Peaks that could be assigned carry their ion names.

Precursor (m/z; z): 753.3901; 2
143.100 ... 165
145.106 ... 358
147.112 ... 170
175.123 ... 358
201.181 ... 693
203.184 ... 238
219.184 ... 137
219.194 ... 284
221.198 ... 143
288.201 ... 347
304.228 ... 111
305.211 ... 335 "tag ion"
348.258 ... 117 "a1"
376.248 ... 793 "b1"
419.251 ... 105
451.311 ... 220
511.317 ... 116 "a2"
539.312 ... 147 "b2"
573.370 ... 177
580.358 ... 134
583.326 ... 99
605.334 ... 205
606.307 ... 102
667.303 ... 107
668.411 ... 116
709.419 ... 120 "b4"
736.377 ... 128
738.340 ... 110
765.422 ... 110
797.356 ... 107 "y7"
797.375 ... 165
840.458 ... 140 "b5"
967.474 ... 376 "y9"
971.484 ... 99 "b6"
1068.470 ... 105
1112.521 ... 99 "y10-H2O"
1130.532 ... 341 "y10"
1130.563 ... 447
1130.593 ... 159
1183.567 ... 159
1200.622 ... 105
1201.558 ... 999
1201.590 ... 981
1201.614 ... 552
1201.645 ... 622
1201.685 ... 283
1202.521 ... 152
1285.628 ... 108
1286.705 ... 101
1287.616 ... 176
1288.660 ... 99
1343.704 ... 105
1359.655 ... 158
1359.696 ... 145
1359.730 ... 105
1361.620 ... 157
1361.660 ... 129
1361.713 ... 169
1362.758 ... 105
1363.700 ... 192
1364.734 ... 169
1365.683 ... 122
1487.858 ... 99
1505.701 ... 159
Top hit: [iTRAQ8plex]-AYGLMMATTSR [0.99]
Modified residues: an iTRAQ 8-plex tag on the N-terminus
Monoisotopic mass: 1504.7685 Da
Precursor mass error: -1.9 ppm
Explained intensity: 19%
Bonds covered: 5 of 10
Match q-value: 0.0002
Taxon: Felis catus
Precursor neutral mass: 1504.766 Da
Order taken from the database: G3-L4, A7-R11

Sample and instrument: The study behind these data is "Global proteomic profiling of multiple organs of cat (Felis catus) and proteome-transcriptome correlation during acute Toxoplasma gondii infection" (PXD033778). The sample was prepared from Felis catus. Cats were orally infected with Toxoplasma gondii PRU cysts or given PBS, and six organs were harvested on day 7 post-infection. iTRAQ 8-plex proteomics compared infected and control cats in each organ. The sample: time: 7 days post-infection. The protease here was trypsin. Run on TripleTOF 5600.